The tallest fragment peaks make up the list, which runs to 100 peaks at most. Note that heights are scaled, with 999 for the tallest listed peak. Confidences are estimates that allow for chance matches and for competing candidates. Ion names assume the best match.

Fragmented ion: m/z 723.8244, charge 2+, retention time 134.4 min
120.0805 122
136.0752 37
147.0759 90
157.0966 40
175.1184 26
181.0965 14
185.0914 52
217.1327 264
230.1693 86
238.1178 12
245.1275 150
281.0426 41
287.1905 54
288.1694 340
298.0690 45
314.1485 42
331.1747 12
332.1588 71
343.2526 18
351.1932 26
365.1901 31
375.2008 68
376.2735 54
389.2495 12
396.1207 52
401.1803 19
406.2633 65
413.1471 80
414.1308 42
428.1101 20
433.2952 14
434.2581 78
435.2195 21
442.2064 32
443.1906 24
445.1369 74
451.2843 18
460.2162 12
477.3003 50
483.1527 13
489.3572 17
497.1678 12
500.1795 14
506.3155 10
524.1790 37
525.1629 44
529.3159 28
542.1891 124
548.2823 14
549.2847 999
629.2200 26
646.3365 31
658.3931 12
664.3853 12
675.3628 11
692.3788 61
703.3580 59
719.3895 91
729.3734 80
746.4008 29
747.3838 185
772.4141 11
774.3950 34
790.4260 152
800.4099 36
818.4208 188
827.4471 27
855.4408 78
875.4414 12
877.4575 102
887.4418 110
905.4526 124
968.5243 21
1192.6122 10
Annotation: 147.0759 [y1 +Q]; 298.0690 [y2 +C[Trioxidation]]; 445.1369 [y3 +F]; 542.1891 [y4 +P]; 629.2200 [y5 +S]; 287.1905 [b1 +[TMT6plex]-G]; 434.2581 [b2 +F]; 549.2847 [b3 +D]; 646.3365 [b4 +P]; 747.3838 [b5 +T]; 818.4208 [b6 +A]; 905.4526 [b7 +S]; 281.0426 [y2-NH3]; 428.1101 [y3-NH3]; 524.1790 [y4-H2O]; 525.1629 [y4-NH3]; 729.3734 [b5-H2O]; 800.4099 [b6-H2O]; 887.4418 [b7-H2O]; 406.2633 [a2]; 719.3895 [a5]; 790.4260 [a6]; 877.4575 [a7]; 157.0966 [int SP-CO]; 185.0914 [int SP]; 217.1327 [int PF-CO]; 245.1275 [int PF]; 314.1485 [int SPF-H2O]; 332.1588 [int SPF]; 396.1207 [int PFC[Trioxidation]]; 483.1527 [int SPFC[Trioxidation]]; 120.0805 [imm. F]; 230.1693 [tag ion]
Candidates:
#1 [TMT6plex]-GFDPTASPFC[Trioxidation]Q (confidence 0.90)
PTMs: a TMT 6/10/11-plex tag on the N-terminus and trioxidation on C10; Monoisotopic mass: 1445.6336 Da; Error: +0.5 ppm; Bonds covered: 10 of 10; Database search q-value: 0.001; Source protein: Zinc finger CCCH domain-containing protein 4 (ZC3H4, Q9UPT8); Residues: 1293-1303; Taxon: Homo sapiens; Residues whose order the peaks leave open: none

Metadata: The sample was taken from Homo sapiens. Recorded for this sample: material: cells; medium: IMDM with GlutaMAX and 10% fetal bovine serum; extract: pSer/pThr phosphopeptides (Ti4+-IMAC). Proteins were cut into peptides with trypsin. Spectra from Q Exactive Plus, fragmentation method HCD.